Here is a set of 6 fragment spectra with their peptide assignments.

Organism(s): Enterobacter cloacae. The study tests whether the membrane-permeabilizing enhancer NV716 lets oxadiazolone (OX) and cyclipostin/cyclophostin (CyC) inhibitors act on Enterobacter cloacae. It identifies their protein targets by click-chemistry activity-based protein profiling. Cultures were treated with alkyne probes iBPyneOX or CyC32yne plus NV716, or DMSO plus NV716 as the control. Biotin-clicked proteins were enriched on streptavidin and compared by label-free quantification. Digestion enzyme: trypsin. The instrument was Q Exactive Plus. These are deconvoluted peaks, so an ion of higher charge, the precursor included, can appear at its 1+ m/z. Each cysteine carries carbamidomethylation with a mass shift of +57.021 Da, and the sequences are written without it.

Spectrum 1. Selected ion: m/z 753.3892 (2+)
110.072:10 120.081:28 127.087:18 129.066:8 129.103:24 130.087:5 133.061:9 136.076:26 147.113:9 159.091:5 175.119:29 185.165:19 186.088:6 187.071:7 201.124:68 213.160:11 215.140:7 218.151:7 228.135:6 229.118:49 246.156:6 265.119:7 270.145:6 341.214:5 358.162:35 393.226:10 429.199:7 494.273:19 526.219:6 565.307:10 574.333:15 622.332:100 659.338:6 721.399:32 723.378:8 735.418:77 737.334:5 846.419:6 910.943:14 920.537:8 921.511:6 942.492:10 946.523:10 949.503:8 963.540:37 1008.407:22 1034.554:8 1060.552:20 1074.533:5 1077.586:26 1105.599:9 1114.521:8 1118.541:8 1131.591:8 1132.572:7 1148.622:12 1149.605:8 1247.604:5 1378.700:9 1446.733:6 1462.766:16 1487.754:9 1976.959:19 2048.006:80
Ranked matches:
1. DLEANGK(carb)IGATFAR (0.90)
Peak annotations:
120.081	immonium F
129.066	GA internal
175.119	y1
186.088	AN internal
201.124	a2
229.118	b2
246.156	y2
358.162	b3
393.226	y3
429.199	b4
494.273	y4
526.219	b5-17
565.307	y5
622.332	y6
735.418	y7
963.540	y9
1060.552	y10-17
1077.586	y10
1131.591	y11-17
1148.622	y11

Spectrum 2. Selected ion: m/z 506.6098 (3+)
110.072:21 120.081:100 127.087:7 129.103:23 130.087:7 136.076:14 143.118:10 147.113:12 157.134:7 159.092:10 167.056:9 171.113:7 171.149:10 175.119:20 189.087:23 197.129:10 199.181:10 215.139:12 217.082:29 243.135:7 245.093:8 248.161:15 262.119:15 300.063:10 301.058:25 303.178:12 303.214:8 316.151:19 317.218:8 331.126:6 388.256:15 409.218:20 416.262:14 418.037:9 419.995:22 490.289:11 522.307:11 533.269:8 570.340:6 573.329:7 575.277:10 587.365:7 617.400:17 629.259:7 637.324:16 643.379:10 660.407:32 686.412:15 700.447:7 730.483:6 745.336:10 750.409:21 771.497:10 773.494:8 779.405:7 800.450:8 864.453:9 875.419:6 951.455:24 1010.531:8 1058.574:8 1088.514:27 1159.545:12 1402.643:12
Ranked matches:
1. SEVVSNELTK(carb)AGIK (0.90)
Peak annotations:
129.103	y1-18
130.087	y1-17
147.113	y1
189.087	a2
217.082	b2
316.151	b3
317.218	y3
388.256	y4
643.379	y6-17
660.407	y6
745.336	b7
773.494	y7

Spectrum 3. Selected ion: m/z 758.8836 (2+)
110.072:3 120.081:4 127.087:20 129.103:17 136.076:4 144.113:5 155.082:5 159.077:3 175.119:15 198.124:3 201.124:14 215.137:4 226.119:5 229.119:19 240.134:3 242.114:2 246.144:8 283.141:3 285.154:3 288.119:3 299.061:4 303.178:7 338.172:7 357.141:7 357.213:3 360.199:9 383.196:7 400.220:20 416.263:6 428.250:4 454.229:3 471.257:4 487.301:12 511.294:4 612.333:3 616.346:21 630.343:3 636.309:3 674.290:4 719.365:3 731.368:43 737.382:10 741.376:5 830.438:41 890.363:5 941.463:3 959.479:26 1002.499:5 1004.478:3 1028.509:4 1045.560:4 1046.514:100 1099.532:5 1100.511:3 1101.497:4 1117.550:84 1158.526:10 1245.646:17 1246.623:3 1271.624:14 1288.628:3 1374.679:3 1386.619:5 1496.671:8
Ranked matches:
1. VEK(carb)ASEVDEALQR (0.85)
Peak annotations:
159.077	AS internal
175.119	y1
201.124	a2
229.119	b2
288.119	ASE internal
303.178	y2
383.196	b3-17
400.220	b3
416.263	y3
454.229	b4-17
471.257	b4
487.301	y4
616.346	y5
731.368	y6
830.438	y7
941.463	y8-18
959.479	y8
1028.509	y9-18
1046.514	y9
1099.532	y10-18
1117.550	y10
1271.624	y11-17

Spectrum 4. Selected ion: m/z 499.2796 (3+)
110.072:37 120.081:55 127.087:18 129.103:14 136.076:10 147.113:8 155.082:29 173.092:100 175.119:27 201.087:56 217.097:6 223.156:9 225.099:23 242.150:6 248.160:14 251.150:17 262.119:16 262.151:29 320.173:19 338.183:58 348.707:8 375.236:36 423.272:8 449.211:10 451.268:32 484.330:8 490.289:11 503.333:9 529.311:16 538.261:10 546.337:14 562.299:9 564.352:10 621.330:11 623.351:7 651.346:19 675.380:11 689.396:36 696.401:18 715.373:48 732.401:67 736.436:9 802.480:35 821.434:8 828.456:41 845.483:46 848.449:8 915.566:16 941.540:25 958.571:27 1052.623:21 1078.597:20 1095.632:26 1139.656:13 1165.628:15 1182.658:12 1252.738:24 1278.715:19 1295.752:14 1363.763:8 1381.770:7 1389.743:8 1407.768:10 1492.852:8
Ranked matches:
1. AELSHLLGEK(carb)LSR (0.90)
Peak annotations:
110.072	immonium H
173.092	a2
175.119	y1
201.087	b2
223.156	HL-28 internal
225.099	SH internal
251.150	HL internal
262.151	y2
320.173	LSH-18 internal
338.183	LSH internal
375.236	y3
451.268	LSHL internal
529.311	y4-17
538.261	b5
546.337	y4
623.351	a6
651.346	b6
675.380	y5
715.373	y6-17
732.401	y6
828.456	y7-17
845.483	y7
941.540	y8-17
958.571	y8
1078.597	y9-17
1095.632	y9
1165.628	y10-17
1182.658	y10
1278.715	y11-17
1295.752	y11
1407.768	y12-17

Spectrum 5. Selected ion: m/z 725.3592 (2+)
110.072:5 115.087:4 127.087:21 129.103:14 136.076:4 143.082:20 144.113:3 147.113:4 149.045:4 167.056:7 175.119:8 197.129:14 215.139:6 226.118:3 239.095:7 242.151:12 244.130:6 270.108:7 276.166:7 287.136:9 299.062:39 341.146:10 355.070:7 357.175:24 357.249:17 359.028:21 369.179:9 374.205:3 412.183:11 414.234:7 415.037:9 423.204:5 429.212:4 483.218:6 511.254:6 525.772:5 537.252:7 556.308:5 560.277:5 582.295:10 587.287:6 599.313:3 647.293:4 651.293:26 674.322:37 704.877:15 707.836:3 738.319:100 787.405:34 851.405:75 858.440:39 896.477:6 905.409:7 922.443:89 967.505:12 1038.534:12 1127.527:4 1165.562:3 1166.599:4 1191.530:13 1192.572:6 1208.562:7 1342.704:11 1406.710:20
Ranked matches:
1. AAVDK(carb)ALSNNM(ox)TR (0.90)
Peak annotations:
115.087	a2
143.082	b2
175.119	y1
242.151	b3
276.166	y2
287.136	DK(carb) internal
357.175	b4
423.204	y3
429.212	LSNN internal
511.254	b5-17
537.252	y4
582.295	b6-17
587.287	y5-64
599.313	b6
651.293	y5
674.322	y6-64
738.319	y6
787.405	y7-64
851.405	y7
858.440	y8-64
905.409	y8-17
922.443	y8
1191.530	y10-17
1208.562	y10

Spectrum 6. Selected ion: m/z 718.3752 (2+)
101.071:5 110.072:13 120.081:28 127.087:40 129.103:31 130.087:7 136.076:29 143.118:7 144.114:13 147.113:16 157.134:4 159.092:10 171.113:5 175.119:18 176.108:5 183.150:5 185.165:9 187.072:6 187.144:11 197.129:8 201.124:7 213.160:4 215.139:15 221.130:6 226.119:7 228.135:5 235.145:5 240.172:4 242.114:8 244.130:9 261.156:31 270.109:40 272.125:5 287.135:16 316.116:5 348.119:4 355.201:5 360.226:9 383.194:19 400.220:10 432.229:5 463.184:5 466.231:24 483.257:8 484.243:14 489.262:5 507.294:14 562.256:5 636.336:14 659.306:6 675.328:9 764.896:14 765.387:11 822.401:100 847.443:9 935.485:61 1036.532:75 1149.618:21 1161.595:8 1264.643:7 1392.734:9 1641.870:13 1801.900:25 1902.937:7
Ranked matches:
1. K(carb)DITLGEEFVNK (0.85)
Peak annotations:
120.081	immonium F
129.103	y1-18
130.087	y1-17
143.118	LG-28 internal
144.114	a1
147.113	y1
171.113	LG internal
187.072	GE internal
187.144	IT-28 internal
197.129	IT-18 internal
215.139	IT internal
244.130	y2-17
261.156	y2
270.109	b2-17
287.135	b2
316.116	GEE internal
360.226	y3
383.194	y6^2
400.220	b3
463.184	GEEF internal
483.257	b4-18
484.243	b4-17
507.294	y4
636.336	y5
822.401	y7
935.485	y8
1036.532	y9
1149.618	y10
1264.643	y11